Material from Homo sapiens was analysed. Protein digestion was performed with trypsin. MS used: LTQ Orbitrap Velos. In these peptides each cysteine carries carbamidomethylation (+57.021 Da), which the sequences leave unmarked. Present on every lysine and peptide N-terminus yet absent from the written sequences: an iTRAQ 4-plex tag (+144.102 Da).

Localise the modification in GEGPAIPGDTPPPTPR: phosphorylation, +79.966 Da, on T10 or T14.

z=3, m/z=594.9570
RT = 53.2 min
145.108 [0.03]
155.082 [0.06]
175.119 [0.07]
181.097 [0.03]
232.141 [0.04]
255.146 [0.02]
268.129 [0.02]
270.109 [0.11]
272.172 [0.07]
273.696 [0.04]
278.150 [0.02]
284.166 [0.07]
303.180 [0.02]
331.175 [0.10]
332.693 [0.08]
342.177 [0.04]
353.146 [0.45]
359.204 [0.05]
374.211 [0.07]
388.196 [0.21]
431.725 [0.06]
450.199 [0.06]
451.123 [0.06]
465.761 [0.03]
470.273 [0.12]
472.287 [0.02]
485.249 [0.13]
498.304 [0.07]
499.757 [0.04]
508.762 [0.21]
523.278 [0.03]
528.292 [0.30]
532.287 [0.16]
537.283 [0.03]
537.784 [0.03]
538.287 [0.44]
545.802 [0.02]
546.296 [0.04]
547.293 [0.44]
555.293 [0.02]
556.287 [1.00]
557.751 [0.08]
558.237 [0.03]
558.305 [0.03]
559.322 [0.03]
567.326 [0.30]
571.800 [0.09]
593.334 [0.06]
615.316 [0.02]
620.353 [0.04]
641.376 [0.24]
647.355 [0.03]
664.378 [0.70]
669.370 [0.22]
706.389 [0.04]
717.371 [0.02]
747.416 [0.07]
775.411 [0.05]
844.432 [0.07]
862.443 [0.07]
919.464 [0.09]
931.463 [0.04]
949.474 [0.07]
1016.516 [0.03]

The modification is placed on T10, which gives GEGPAIPGDT[Phospho]PPPTPR. The observation of y4 at 470.273, y5 at 567.326 and y6 at 664.378 is consistent with T10 and inconsistent with T14.

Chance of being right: 99%
Marked peaks: y1 at 175.119; y2 at 272.172; y4 at 470.273; y5 at 567.326; y5²⁺ at 284.166; y6 at 664.378; y6²⁺ at 332.693; y10²⁺ at 557.751; b2 at 331.175; b3 at 388.196; b4 at 485.249; b5 at 556.287; b6 at 669.370; y2-NH3 at 255.146; y6-NH3 at 647.355; y7-H3PO4 at 747.416; y7-H3PO4²⁺ at 374.211; y8-H3PO4 at 862.443; y8-H3PO4²⁺ at 431.725; y9-H3PO4 at 919.464; y10-H3PO4 at 1016.516; y10-H3PO4²⁺ at 508.762; a2 at 303.180; a5 at 528.292; a6 at 641.376; int. GP at 155.082; int. PGD at 270.109; int. PGDT[Phospho] at 451.123; cleaved tag at 145.108